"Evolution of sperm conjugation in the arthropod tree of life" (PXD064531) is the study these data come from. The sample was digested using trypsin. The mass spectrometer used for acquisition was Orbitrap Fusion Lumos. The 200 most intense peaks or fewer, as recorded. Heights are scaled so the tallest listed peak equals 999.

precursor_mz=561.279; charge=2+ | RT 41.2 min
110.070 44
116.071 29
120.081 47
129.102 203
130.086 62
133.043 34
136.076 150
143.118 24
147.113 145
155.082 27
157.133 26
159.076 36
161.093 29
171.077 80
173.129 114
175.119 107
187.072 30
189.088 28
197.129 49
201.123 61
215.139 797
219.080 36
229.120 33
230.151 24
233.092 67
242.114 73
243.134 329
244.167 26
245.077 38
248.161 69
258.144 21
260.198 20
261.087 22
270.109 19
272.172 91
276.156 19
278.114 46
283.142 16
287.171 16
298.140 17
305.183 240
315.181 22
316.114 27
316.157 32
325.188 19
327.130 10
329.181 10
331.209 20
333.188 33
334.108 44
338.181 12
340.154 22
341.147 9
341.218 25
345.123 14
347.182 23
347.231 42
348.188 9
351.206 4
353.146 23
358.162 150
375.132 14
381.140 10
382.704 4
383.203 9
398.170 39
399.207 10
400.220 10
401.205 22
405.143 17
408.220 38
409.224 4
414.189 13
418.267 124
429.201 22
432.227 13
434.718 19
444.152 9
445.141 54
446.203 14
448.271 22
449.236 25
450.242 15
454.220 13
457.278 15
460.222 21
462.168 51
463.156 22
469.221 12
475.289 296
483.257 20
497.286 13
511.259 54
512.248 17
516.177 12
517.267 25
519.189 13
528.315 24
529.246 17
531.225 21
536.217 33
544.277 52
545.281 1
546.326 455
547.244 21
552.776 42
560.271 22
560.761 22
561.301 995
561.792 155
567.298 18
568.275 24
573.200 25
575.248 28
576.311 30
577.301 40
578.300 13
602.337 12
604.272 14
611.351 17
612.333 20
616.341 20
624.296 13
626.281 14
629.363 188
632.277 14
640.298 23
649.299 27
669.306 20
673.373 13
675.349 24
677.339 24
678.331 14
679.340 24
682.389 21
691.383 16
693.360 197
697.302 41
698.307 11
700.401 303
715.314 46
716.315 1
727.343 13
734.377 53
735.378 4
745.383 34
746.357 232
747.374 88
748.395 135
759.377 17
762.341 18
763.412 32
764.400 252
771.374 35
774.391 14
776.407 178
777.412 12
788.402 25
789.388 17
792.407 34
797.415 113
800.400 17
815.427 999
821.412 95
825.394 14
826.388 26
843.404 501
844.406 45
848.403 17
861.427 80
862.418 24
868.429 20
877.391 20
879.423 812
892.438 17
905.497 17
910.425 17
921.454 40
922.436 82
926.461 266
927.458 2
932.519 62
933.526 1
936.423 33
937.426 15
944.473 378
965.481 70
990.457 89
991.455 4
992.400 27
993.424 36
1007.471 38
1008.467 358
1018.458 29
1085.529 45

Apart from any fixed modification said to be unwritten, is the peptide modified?
Yes, list oxidation on M5.

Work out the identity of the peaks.
147.11 (y1 +K), 248.16 (y2 +T), 305.18 (y3 +G), 418.27 (y4 +L), 475.29 (y5 +G), 546.33 (y6 +A), 693.36 (y7 +M(+15.99)), 347.18 (y7++), 764.40 (y8 +A), 382.70 (y8++), 879.42 (y9 +D), 1008.47 (y10 +E), 243.13 (b2 +LE), 358.16 (b3 +D), 429.20 (b4 +A), 129.10 (y1-H2O), 130.09 (y1-NH3), 230.15 (y2-H2O), 287.17 (y3-H2O), 457.28 (y5-H2O), 528.32 (y6-H2O), 629.36 (y7-CH4SO), 675.35 (y7-H2O), 338.18 (y7-H2O++), 700.40 (y8-CH4SO), 747.37 (y8-NH3), 815.43 (y9-CH4SO), 944.47 (y10-CH4SO), 990.46 (y10-H2O), 340.15 (b3-H2O), 640.30 (b7-CH4SO), 215.14 (a2), 401.21 (a4), 159.08 (internal GT), 187.07 (internal DA), 219.08 (internal AM(+15.99)), 245.08 (internal ED), 316.11 (internal EDA), 329.18 (internal GLGT), 334.11 (internal DAM(+15.99)), 405.14 (internal DAM(+15.99)A), 991.46 (y10-H2O M+1)

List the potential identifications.
1) LEDAM(+15.99)AGLGTK: confident, 99%

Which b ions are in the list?
b2, b3 and b4.

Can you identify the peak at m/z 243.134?
The ion b2 gives the peak at m/z 243.134; it corresponds to the first 2 residues (LE), charge 1+.

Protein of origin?
Annexin (g.39068, A0A1B6GXD1, Cuerna arida), residues 141 to 151 (shared; other genes: 3).